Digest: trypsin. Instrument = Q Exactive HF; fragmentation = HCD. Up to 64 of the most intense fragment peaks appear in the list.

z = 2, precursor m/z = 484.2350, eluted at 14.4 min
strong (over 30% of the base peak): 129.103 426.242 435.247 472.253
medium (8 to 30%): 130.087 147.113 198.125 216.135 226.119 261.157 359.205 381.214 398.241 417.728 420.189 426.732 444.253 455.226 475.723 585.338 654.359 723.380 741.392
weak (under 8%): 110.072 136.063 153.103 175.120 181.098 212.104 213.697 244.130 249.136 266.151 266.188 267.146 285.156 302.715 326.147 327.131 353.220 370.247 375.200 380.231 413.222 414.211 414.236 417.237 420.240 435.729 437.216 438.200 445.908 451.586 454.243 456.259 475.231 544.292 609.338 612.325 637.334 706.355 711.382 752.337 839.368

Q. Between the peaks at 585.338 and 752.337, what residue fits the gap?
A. Observed 166.999, residue mass 166.998, matched to serine (S) with phosphorylation.

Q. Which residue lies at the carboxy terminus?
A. It is lysine (K).

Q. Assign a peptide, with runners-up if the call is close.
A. KSS(+79.97)IPNNK - 99%

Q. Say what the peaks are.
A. 129.103: y1-18, 130.087: y1-17, 147.113: y1, 198.125: b2-18, 212.104: int PN, 216.135: b2, 244.130: y2-17, 261.157: y2, 285.156: b3-98, 326.147: int PNN, 375.200: y3, 398.241: b4-98, 420.189: y7^2, 435.247: prec-98^2, 454.243: y4-18, 455.226: y4-17, 472.253: y4, 475.231: prec-18^2, 475.723: prec-17^2, 585.338: y5, 609.338: b6-98, 654.359: y6-98, 723.380: b7-98, 741.392: y7-98, 752.337: y6, 839.368: y7

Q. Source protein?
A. Receptor-type tyrosine-protein phosphatase delta (PTPRD, P23468), residues 1301 to 1308.

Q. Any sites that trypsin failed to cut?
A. The count is 1, after K1.

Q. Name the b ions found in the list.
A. b2.

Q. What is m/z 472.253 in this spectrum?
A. It is y4 at m/z 472.253: the last 4 residues (PNNK), charge 1+.